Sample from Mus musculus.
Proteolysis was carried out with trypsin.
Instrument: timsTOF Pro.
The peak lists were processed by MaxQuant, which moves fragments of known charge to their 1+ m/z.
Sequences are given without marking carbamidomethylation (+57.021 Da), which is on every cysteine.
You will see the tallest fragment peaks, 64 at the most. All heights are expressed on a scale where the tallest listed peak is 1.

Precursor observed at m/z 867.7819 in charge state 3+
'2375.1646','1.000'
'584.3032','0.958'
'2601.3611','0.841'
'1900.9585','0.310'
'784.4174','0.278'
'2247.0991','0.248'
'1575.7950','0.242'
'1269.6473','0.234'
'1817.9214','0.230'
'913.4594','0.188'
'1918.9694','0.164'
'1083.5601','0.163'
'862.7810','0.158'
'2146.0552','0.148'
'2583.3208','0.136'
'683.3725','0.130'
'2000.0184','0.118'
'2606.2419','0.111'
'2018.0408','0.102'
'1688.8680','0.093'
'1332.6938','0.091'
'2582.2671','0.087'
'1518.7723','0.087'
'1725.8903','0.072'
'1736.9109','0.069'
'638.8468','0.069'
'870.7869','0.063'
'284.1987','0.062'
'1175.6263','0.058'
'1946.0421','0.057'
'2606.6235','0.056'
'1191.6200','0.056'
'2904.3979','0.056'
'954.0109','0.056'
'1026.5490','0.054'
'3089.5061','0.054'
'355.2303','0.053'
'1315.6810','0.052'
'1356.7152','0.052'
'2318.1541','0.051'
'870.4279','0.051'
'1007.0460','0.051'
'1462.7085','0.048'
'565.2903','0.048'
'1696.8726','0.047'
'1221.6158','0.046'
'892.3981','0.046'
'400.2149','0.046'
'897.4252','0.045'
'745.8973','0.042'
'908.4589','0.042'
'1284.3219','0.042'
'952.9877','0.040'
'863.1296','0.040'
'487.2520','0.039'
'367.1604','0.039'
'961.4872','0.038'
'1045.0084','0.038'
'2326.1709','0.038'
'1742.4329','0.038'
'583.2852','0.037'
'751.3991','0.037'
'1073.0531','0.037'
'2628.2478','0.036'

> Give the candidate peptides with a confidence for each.
LIGATGSFSHFTLWGLETVPGPDAK
Confidence: 0.99

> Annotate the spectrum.
487.2520 y5; 584.3032 y6; 683.3725 y7; 784.4174 y8; 913.4594 y9; 1026.5490 y10; 1083.5601 y11; 1269.6473 y12; 1045.0084 y19^2; 2146.0552 y20; 2247.0991 y21; 2318.1541 y22; 2375.1646 y23; 284.1987 b3; 355.2303 b4; 1332.6938 b13; 1518.7723 b14; 1575.7950 b15; 1688.8680 b16; 1817.9214 b17; 1918.9694 b18; 2018.0408 b19; 1900.9585 b18-H2O; 2000.0184 b19-H2O; 367.1604 PGPD internal

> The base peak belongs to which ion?
m/z 2375.1646 is labelled y23, which refers to the last 23 residues (GATGSFSHFTLWGLETVPGPDAK), charge 1+.

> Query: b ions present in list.
b3, b4, b13, b14, b15, b16, b17, b18 and b19.